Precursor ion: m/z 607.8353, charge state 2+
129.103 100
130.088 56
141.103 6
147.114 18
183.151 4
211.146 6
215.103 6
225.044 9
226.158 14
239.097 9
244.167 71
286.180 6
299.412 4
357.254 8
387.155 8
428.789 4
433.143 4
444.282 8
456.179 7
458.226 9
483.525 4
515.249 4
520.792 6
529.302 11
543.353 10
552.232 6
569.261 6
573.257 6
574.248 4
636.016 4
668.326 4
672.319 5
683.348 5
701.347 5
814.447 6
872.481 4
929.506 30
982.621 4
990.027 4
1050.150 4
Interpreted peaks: 129.103 y1-H2O, 244.167 y2, 130.088 y1-NH3, 929.506 y9, 147.114 y1, 226.158 y2-H2O, 543.353 y5, 458.226 b4, 444.282 y4, 387.155 internal GDVD, 357.254 y3, 286.180 b2, 211.146 internal LP, 215.103 internal DV, 672.319 b6, 872.481 y8, 183.151 internal LP-CO
Best hit: VK(cm)GDVDVSLPK
P(correct): 0.60
Measured neutral mass: 1213.656 Da

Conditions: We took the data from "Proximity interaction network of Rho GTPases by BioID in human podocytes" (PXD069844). The sample derives from Homo sapiens. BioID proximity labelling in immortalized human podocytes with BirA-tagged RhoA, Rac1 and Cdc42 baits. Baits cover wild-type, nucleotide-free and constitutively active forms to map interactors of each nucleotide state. Sample details: material: immortalized podocytes, streptavidin pulldown; treatment: BioID bait Cdc42; genotype: nucleotide-free mutant. Protease: trypsin. Recorded on Orbitrap Fusion.